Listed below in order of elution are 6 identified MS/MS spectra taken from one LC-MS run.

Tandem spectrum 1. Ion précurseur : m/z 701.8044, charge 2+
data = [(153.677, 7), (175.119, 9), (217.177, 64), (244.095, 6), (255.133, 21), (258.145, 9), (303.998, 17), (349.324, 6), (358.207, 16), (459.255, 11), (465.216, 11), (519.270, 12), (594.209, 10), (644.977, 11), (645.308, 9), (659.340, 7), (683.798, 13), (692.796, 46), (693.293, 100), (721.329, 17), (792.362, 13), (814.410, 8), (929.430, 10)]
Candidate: QETDHASDMVNR (confidence 90%)
Precursor error: -0.0 ppm
Share of listed intensity explained: 53%
Bonds covered: 5 of 11
Species: Bos taurus
What each peak is: 175.12 y1, 519.27 y4, 721.33 y6, 792.36 y7, 929.43 y8, 465.22 y8++, 594.21 b5-NH3, 692.80 precursor-H2O++, 693.29 precursor-NH3++

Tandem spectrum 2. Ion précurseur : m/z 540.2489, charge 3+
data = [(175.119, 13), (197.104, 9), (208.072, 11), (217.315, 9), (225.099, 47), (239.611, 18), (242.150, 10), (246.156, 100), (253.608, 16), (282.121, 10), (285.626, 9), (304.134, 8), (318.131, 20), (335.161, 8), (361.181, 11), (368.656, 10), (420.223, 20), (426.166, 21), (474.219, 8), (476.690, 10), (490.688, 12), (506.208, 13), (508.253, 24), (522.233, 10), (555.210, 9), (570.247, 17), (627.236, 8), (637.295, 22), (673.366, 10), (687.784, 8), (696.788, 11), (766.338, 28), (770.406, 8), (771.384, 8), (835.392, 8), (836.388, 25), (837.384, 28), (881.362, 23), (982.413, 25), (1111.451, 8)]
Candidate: M[Oxidation]REHVMNEVDTNK (confidence 90%)
Precursor error: +0.6 ppm
Share of listed intensity explained: 6%
Bonds covered: 3 of 12
Species: Bos taurus
What each peak is: 570.25 b4, 285.63 b4++, 335.16 b5++, 522.23 b8++

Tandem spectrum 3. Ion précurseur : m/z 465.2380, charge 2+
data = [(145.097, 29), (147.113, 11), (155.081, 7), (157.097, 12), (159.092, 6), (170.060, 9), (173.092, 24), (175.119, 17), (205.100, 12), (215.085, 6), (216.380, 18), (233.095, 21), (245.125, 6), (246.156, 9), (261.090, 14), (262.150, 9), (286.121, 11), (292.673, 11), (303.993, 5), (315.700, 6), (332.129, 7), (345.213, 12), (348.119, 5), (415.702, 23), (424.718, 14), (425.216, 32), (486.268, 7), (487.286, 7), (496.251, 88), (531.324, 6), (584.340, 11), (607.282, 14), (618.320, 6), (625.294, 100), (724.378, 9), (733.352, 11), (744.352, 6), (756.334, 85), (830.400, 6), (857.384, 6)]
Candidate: VPDAVSDAR (confidence 90%)
Precursor error: +0.0 ppm
Share of listed intensity explained: 10%
Bonds covered: 5 of 8
Species: Bos taurus
What each peak is: 175.12 y1, 246.16 y2, 618.32 y6, 733.35 y7, 830.40 y8, 415.70 y8++
Likely also present: ATMEAYSR/2 at m/z 464.71, with 173.09 b2, 262.15 y2, 425.22 y3, 496.25 y4, 625.29 y5, 756.33 y6, 857.38 y7

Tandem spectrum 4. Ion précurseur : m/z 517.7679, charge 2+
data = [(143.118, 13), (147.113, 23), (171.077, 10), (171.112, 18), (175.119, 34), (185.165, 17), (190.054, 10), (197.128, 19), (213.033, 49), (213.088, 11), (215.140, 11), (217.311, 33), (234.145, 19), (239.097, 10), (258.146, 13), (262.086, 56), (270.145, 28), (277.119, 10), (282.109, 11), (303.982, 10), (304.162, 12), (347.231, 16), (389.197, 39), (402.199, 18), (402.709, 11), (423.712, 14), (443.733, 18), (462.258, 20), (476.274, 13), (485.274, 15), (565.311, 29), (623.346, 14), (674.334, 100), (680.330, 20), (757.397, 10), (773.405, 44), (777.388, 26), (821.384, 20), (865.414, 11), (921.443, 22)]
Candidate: LGSPDYINR (confidence 99%)
Precursor error: +1.9 ppm
Share of listed intensity explained: 26%
Bonds covered: 6 of 8
Species: Bos taurus
What each peak is: 175.12 y1, 565.31 y4, 680.33 y5, 777.39 y6, 389.20 y6++, 921.44 y8, 171.11 b2, 258.15 b3, 423.71 y7-H2O++, 143.12 a2

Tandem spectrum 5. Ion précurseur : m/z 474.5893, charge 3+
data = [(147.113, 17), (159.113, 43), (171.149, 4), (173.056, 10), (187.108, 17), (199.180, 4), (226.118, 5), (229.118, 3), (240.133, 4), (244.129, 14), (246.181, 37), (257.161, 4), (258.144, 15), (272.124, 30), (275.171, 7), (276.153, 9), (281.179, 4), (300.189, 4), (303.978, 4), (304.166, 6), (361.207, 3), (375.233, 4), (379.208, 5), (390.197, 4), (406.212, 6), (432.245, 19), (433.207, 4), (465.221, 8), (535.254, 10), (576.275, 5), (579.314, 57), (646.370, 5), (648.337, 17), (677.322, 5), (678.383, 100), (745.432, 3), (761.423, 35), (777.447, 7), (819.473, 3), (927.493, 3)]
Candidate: LQHPLGVTWDQK (confidence 90%)
Precursor error: -0.2 ppm
Share of listed intensity explained: 13%
Bonds covered: 7 of 11
Species: Bos taurus
What each peak is: 147.11 y1, 275.17 y2, 390.20 y3, 576.28 y4, 677.32 y5, 379.21 b3, 646.37 b6, 745.43 b7, 257.16 y2-H2O, 258.14 y2-NH3
Likely also present: SVLLEMQK/2 at m/z 474.26, with 187.11 b2, 300.19 b3, 406.21 y3, 535.25 y4, 648.34 y5, 761.42 y6

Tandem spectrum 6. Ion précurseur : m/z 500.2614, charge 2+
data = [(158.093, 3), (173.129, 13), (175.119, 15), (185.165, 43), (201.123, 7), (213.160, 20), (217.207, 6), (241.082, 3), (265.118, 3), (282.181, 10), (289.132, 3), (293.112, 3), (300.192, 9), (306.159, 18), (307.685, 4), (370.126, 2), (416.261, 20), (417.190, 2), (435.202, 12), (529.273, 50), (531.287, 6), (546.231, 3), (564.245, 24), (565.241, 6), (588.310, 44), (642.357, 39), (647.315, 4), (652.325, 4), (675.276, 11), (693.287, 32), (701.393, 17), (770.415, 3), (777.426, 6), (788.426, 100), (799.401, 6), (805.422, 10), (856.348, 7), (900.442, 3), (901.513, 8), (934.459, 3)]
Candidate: VTFSEFAAK (confidence 90%)
Precursor error: +0.9 ppm
Share of listed intensity explained: 6%
Bonds covered: 3 of 8
Species: Bos taurus
What each peak is: 652.33 y6, 799.40 y7, 900.44 y8, 201.12 b2, 173.13 a2
Likely also present: SRLGDLYEEEMR/3 at m/z 499.91, with 175.12 y1, 306.16 y2, 435.20 y3, 529.27 b5, 564.25 y4, 642.36 b6, 693.29 y5, 805.42 b7, 856.35 y6, 934.46 b8

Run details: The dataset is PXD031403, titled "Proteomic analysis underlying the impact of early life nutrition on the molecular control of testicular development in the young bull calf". The sample analysed here came from Bos taurus. Sample conditions: material: testes parenchyma. Protease used: trypsin. Run on Q Exactive, fragmented with HCD.